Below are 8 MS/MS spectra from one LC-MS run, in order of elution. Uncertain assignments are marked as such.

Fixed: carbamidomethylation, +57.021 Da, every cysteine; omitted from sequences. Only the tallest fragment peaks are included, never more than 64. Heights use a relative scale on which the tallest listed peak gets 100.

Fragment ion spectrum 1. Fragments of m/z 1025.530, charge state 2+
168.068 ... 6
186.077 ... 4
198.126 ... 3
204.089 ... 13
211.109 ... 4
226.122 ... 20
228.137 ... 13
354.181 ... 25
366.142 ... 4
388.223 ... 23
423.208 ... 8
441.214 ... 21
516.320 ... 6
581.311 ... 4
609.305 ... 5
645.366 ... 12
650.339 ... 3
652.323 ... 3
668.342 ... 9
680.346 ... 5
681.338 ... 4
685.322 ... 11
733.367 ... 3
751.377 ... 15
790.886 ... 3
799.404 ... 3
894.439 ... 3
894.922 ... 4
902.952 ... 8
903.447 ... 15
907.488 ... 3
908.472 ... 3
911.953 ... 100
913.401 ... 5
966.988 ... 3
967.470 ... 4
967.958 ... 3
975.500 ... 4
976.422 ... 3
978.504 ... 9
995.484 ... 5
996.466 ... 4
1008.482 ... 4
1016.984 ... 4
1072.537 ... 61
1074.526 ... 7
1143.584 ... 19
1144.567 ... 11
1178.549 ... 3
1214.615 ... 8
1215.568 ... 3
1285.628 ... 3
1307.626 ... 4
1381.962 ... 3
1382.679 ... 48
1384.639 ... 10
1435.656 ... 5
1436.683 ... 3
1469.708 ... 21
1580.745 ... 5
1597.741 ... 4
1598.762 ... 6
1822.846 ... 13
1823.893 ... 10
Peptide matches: {"VQPQQSPAAAPGGTDEKPSGK": "high"}
Share of listed intensity explained: 58%
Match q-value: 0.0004
Observed mass: 2049.045 Da
Order not shown by the fragments: V1-Q2, P3-Q4, P7-A8, G12-D15, P18-K21
Matched peaks:
198.126,int QP-CO
211.109,b2-NH3
226.122,int QP
228.137,b2
354.181,int QPQ
388.223,y4
441.214,int PQQS
516.320,y5
581.311,b5
609.305,int PQQSPA
645.366,y6
650.339,b6-H2O
668.342,b6
790.886,y17-NH3++
799.404,y17++
902.952,y19-H2O++
903.447,y19-NH3++
911.953,y19++
966.988,y20-H2O++
967.470,y20-NH3++
975.500,y10
978.504,b10
1072.537,y11
1143.584,y12
1214.615,y13

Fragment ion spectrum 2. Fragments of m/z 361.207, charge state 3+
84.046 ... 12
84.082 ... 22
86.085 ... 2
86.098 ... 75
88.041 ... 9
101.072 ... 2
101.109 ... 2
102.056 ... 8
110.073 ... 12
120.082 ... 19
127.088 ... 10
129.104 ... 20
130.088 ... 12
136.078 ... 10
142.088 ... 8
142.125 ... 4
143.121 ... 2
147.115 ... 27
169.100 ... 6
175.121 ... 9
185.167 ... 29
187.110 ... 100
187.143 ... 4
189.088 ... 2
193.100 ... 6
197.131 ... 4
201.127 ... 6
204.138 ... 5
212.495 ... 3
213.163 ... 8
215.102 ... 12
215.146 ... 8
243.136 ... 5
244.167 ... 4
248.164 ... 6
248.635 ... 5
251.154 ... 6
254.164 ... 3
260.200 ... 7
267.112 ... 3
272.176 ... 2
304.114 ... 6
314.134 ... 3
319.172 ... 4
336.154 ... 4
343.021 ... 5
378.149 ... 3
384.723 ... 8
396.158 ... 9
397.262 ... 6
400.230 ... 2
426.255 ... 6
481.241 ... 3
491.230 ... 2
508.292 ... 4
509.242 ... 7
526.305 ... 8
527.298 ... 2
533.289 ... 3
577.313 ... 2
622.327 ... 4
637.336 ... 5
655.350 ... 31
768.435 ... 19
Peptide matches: {"DVVLEEHLK": "high"}
Share of listed intensity explained: 72%
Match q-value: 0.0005
Observed mass: 1080.599 Da
Order not shown by the fragments: D1-V3
Matched peaks:
84.046,immonium E-H2O
84.082,immonium K-NH3
86.098,immonium L/I
88.041,a1
101.109,immonium K
102.056,immonium E
110.073,immonium H
129.104,y1-H2O
130.088,y1-NH3
147.115,y1
185.167,int VL-CO
187.110,a2
213.163,int VL
243.136,int LE
251.154,int HL
260.200,y2
267.112,int EH
319.172,y5-H2O++
378.149,int EEH-H2O
384.723,y6++
396.158,int EEH
397.262,y3
508.292,y4-H2O
509.242,int LEEH
526.305,y4
637.336,y5-H2O
655.350,y5
768.435,y6

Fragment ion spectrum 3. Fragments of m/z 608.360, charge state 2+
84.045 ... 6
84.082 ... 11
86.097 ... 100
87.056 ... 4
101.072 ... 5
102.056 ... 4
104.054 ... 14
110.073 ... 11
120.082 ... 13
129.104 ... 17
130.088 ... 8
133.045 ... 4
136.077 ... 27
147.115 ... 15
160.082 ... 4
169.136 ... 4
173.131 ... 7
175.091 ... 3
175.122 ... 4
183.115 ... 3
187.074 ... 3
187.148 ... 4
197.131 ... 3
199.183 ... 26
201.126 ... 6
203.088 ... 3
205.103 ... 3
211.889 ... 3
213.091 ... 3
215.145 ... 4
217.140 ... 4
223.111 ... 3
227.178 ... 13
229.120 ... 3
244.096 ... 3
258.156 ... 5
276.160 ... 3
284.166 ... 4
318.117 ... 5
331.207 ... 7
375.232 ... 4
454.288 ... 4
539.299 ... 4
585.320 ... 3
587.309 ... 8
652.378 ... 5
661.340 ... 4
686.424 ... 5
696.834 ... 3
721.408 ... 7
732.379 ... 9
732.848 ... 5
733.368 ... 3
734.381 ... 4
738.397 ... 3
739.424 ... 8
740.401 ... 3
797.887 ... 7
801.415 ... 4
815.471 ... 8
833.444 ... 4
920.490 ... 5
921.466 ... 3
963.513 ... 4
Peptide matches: {"LSTVEALQNLK": "low"}
Observed mass: 1214.705 Da
Matched peaks:
84.045,immonium E-H2O
84.082,immonium K-NH3
86.097,immonium L/I
87.056,immonium N
101.072,immonium Q
102.056,immonium E
129.104,y1-H2O
130.088,y1-NH3
147.115,y1
173.131,a2
183.115,b2-H2O
201.126,b2
686.424,y6
815.471,y7

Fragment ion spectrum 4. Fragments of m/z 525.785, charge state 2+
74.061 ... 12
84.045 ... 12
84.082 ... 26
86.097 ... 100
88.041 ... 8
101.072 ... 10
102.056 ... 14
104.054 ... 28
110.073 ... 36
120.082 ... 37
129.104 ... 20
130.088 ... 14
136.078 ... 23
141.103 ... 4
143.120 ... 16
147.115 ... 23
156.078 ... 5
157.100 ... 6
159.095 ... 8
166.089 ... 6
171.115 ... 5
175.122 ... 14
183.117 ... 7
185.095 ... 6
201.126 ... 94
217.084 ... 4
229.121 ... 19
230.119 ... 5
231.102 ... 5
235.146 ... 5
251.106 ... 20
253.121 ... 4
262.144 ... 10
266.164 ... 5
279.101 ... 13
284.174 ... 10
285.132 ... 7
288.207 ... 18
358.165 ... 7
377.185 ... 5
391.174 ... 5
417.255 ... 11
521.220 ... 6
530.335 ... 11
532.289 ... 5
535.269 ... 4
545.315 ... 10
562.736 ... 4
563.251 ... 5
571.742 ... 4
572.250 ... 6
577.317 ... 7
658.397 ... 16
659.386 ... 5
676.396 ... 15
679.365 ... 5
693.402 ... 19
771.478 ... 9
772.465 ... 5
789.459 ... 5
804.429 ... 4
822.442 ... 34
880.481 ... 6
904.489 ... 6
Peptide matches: {"DIEYIEIR": "high"}
Share of listed intensity explained: 44%
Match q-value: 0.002
Observed mass: 1049.555 Da
Order not shown by the fragments: D1-I2
Matched peaks:
84.045,immonium E-H2O
86.097,immonium L/I
88.041,a1
102.056,immonium E
136.078,immonium Y
175.122,y1
201.126,a2
229.121,b2
288.207,y2
358.165,b3
417.255,y3
530.335,y4
693.402,y5
804.429,y6-H2O
822.442,y6

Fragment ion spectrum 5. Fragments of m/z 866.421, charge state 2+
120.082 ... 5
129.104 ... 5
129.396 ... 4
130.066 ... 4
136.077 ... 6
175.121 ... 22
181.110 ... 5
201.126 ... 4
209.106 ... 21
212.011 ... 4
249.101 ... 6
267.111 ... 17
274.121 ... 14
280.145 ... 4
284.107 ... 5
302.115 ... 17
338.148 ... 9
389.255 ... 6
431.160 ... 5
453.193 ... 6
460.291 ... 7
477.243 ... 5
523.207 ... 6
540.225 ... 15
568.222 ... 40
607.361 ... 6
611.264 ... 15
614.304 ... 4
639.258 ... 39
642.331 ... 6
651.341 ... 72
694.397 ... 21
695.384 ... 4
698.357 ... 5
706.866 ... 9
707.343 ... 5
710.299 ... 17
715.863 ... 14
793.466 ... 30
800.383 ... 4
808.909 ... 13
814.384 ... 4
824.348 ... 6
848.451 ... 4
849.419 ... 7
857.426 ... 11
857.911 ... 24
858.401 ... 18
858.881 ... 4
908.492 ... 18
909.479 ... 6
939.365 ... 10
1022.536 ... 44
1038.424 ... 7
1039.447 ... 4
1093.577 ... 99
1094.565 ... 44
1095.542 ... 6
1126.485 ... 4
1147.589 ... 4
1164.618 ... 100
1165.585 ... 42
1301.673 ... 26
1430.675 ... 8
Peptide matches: {"DWEHAANDVSFATIR": "high"}
Share of listed intensity explained: 78%
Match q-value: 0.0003
Observed mass: 1730.827 Da
Order not shown by the fragments: T13-I14
Matched peaks:
120.082,immonium F
175.121,y1
181.110,int HA-CO
209.106,int HA
249.101,int EH-H2O
267.111,int EH
274.121,a2
280.145,int HAA
284.107,b2-H2O
302.115,b2
338.148,int EHA
389.255,y3
431.160,b3
453.193,int WEH
460.291,y4
540.225,a4
568.222,b4
607.361,y5
611.264,a5
639.258,b5
642.331,y12-H2O++
651.341,y12++
694.397,y6
706.866,y13-H2O++
707.343,y13-NH3++
710.299,b6
715.863,y13++
793.466,y7
800.383,y14-NH3++
808.909,y14++
824.348,b7
857.911,p-NH3++
908.492,y8
939.365,b8
1022.536,y9
1093.577,y10
1147.589,y11-NH3
1164.618,y11
1301.673,y12

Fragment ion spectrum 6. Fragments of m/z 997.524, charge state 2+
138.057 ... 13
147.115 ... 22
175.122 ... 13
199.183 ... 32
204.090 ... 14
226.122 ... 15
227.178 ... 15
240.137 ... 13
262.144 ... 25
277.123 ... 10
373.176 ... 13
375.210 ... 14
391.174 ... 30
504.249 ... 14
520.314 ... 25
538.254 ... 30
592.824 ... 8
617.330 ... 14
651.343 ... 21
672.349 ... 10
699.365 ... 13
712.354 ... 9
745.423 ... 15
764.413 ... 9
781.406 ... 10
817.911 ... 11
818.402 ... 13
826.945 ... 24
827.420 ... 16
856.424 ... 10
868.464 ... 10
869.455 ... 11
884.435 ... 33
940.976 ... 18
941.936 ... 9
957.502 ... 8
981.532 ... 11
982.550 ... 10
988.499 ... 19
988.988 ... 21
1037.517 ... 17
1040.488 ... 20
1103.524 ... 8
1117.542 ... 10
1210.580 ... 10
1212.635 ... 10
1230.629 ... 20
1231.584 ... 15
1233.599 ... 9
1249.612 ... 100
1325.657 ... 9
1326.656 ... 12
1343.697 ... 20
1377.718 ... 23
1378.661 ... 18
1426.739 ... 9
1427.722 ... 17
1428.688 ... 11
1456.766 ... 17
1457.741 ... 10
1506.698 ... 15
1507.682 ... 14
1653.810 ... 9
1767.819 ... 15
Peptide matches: {"LLDPQTNTEIAN[+0.9840]YPIYK": "very low", "LLDPQTN[+0.9840]TEIANYPIYK": "very low"}
The fragments leave the site open.
Observed mass: 1993.033 Da
Matched peaks for the first candidate:
147.115,y1
199.183,a2
227.178,b2
520.314,y4
651.343,b6-NH3
764.413,b7-H2O
817.911,y14-H2O++
818.402,y14-NH3++
869.455,y7
884.435,y15++
940.976,y16++
982.550,y8
988.499,p-H2O++
988.988,p-NH3++
1212.635,y10
1326.656,y11
1427.722,y12
1767.819,y15

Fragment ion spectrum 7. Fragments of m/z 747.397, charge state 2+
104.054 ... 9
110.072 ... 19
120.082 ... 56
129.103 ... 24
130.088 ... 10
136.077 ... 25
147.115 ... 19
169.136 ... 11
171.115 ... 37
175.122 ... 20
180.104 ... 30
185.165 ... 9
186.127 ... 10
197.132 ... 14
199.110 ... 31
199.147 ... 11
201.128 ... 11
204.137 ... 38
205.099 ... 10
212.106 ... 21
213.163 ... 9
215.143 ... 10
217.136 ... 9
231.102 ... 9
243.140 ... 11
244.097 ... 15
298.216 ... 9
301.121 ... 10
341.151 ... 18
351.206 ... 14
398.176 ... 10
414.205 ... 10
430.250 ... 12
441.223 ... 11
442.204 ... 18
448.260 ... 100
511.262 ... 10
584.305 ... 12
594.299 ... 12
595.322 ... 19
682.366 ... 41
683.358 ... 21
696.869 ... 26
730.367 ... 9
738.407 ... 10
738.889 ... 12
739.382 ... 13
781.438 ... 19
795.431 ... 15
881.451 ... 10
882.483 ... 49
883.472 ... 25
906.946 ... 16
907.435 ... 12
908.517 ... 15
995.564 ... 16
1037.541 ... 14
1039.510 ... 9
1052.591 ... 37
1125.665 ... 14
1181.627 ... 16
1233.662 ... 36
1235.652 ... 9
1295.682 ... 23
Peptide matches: {"TPNEGLTVSFPFGK": "high"}
Share of listed intensity explained: 63%
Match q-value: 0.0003
Observed mass: 1492.779 Da
Order not shown by the fragments: none
Matched peaks:
120.082,immonium F
129.103,y1-H2O
130.088,y1-NH3
147.115,y1
171.115,a2
186.127,y2-H2O
197.132,int LT-H2O
199.110,b2
201.128,int TV
204.137,y2
205.099,int FG
212.106,int PN
215.143,int LT
244.097,int NE
301.121,int NEG
341.151,int PNE
351.206,y3
414.205,a4
430.250,y4-H2O
442.204,b4
448.260,y4
594.299,b6-H2O
595.322,y5
682.366,y6
696.869,y13++
738.889,p-NH3++
781.438,y7
881.451,b9-H2O
882.483,y8
995.564,y9
1052.591,y10
1181.627,y11
1295.682,y12

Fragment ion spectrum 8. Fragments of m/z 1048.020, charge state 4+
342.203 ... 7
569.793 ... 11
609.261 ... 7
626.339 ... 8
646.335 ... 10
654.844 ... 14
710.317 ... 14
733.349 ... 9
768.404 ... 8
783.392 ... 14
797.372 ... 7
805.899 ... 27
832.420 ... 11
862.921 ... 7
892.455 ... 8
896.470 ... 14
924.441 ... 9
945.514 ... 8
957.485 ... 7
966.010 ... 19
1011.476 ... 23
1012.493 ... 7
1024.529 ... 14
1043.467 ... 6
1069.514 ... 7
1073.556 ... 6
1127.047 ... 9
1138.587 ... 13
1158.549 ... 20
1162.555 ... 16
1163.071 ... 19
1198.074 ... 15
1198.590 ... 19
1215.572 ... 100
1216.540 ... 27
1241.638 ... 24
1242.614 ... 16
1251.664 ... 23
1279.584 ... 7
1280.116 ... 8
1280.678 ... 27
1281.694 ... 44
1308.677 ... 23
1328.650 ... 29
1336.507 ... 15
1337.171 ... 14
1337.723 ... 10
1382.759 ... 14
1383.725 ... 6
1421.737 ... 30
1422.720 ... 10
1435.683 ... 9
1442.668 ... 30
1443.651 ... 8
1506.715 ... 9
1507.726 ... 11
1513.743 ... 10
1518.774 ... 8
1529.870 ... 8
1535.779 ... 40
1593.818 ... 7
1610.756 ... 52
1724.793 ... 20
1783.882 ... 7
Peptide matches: {"LVEFEDVLGACNAVNYAADNQIYIAGHPAFVNYSTSQK": "fairly high"}
Share of listed intensity explained: 23%
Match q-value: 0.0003
Observed mass: 4188.051 Da
Order not shown by the fragments: L1-E3, F4-D6, L8-A10, C11-A13, V14-Y16, D19-I24, G26-H27, P28-K38
Matched peaks:
342.203,b3
733.349,b6
832.420,b7
924.441,y25+++
1073.556,b10
1127.047,y20++
1162.555,y21++
1198.074,y22++
1215.572,b11-H2O
1241.638,y11
1435.683,y13
1506.715,y14
1507.726,y14 isotope

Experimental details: Sample from Homo sapiens. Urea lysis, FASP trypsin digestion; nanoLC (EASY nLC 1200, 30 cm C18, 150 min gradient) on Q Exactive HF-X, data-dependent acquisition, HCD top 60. Protease used: trypsin. Fragmentation: HCD.